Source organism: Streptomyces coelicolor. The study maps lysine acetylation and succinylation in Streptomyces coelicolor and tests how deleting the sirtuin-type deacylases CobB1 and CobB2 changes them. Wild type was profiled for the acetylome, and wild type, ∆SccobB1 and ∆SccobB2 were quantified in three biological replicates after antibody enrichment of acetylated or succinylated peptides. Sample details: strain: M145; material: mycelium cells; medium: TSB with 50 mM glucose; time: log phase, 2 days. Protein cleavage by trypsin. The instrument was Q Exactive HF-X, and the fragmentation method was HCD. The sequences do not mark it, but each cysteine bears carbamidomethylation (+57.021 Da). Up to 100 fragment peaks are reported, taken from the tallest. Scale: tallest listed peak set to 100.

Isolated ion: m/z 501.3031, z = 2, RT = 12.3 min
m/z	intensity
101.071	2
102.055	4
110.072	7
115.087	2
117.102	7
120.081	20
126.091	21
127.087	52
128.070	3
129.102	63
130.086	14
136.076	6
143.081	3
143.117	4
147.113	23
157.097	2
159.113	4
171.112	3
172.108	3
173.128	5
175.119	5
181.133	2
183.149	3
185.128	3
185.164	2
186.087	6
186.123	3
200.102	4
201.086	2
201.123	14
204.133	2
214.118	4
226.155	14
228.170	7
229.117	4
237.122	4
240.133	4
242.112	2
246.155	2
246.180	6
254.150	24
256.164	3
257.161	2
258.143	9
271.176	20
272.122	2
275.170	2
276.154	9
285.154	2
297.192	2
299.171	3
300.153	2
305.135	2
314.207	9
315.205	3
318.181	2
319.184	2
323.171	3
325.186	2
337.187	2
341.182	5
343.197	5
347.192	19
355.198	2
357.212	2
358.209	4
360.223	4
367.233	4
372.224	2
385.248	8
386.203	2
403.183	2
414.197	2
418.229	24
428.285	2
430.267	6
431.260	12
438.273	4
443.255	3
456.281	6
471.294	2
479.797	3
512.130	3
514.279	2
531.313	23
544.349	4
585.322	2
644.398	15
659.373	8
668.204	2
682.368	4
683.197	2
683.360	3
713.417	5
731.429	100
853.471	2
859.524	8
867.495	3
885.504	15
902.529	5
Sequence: VK(carb)SLLAAEK
Conf.: 80%
Next best: (carb)-VKSLLAAEK [10%]
Species: Streptomyces coelicolor | Precursor neutral mass: 1000.592 Da
Assigned peaks, taking the likeliest candidate: y1 = 147.113, y2 = 276.154, y3 = 347.192, y4 = 418.229, y5 = 531.313, y6 = 644.398, y7 = 731.429, y8 = 902.529, b2 = 271.176, b3 = 358.209, b4 = 471.294, y1-H2O = 129.102, y1-NH3 = 130.086, y2-H2O = 258.143, y7-H2O = 713.417, y7-H2O 2+ = 357.212, y8-NH3 = 885.504, y8-NH3 2+ = 443.255, b2-NH3 = 254.150, b3-NH3 = 341.182, AA-CO internal = 115.087, AA internal = 143.081, SL-CO internal = 173.128, LA internal = 185.128, AE internal = 201.086, SL internal = 201.123, LAA internal = 256.164, AAE internal = 272.122, SLL internal = 314.207, K(carb)SL internal = 372.224, immonium E = 102.055